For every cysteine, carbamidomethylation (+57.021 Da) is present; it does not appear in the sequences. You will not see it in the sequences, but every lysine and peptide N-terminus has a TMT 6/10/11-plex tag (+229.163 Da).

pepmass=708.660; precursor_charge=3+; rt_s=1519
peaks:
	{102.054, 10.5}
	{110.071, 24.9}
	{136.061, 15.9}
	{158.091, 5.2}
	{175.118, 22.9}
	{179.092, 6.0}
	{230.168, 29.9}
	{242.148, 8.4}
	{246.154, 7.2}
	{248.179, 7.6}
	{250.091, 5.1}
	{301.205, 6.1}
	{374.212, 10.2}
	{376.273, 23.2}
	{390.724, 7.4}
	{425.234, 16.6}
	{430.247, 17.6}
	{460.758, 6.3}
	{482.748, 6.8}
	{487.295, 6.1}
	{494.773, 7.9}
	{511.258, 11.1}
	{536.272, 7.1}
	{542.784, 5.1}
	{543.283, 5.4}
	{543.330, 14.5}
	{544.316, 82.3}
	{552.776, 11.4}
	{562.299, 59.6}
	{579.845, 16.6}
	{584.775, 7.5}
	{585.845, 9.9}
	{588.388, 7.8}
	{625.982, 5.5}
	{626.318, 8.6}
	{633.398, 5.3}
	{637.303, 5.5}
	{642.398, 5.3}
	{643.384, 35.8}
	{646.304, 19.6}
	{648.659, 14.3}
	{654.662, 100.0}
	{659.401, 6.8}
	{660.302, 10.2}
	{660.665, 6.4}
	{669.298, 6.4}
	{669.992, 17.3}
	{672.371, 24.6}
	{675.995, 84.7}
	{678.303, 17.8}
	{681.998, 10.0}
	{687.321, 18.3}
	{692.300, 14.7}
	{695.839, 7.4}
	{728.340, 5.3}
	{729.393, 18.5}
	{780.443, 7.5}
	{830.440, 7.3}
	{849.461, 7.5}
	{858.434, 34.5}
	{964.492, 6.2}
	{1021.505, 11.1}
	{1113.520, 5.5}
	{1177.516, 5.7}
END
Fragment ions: y1 +R (175.118) | y2 +A (246.154) | y3 +Q (374.212) | y4 +L (487.295) | y5 +G (544.316) | y6 +V (643.384) | y7 +H (780.443) | y7 2+ (390.724) | b1 +A (301.205) | b2 +E (430.247) | b3 +I (543.330) | b4 +E (672.371) | b5 +G (729.393) | b6 +E (858.434) | b9 +M(ox)GD (1177.516) | y1-NH3 (158.091) | y8-H3PO4 (849.461) | y8-H3PO4 2+ (425.234) | y9-H3PO4 (964.492) | y9-H3PO4 2+ (482.748) | y10-H3PO4 (1021.505) | y10-H3PO4 2+ (511.258) | y11-H3PO4 2+ (584.775) | b9-CH4SO (1113.520) | b11-H3PO4 2+ (692.300) | a6 (830.440) | prec-H3PO4 3+ (675.995) | prec-CH4SO 3+ (687.321) | int. LQ (242.148) | imm. E (102.054) | imm. H (110.071) | cleaved tag (230.168)
Suggested sequence: AEIEGEM(ox)GDS(ph)HVGLQAR
Confidence: confident
Alternative assignments: none found
Matched intensity: 56%; Bond coverage: 14 of 16; Protein: Protein RecA (recA, P58254); Residues: 152-168; Measured neutral mass: 2122.958 Da

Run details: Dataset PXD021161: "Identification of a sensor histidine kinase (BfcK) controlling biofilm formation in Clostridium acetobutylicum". Sample source (organism): Clostridium acetobutylicum. Experimental condition: medium: P2 fermentation medium. Digestion enzyme: trypsin. Setup: Q Exactive, HCD.